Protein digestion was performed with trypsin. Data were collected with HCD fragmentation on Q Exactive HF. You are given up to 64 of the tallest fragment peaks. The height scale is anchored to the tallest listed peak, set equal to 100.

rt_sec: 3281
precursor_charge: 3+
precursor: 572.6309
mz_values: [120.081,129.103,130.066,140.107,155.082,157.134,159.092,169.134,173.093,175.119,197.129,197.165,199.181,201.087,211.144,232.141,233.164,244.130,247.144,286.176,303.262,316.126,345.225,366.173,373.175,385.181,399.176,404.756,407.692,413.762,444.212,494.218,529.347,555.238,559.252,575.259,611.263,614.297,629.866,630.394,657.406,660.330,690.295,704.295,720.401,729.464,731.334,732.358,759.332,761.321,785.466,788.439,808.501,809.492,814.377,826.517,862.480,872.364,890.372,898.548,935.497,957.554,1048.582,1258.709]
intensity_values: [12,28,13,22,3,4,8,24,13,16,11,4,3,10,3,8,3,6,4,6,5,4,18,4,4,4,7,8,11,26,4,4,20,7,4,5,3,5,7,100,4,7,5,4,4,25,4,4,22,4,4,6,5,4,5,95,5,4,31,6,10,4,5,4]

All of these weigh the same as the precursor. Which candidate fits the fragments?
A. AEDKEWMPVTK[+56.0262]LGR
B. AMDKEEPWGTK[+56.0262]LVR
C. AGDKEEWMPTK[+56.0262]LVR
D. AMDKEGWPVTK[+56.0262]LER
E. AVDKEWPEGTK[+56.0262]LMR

AEDKEWMPVTK[+56.0262]LGR (A). How many b and y ions match? 14 for A, 5 for B, 1 for C, 3 for D and 1 for E.

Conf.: 0.90
Fragment annotation:
mz,ion
159.092,immonium W
169.134,int(PV-CO)
173.093,a2
175.119,y1
197.129,int(PV)
201.087,b2
232.141,y2
244.130,int(DK)
286.176,int(TK[+56.0262])
345.225,y3
373.175,int(EDK)
404.756,y7-H2O²⁺
413.762,y7²⁺
444.212,b4
494.218,b8²⁺
529.347,y4
555.238,b5-H2O
559.252,int(DKEW)
630.394,y5
729.464,y6
731.334,a6
759.332,b6
808.501,y7-H2O
809.492,y7-NH3
826.517,y7
872.364,b7-H2O
890.372,b7
957.554,y8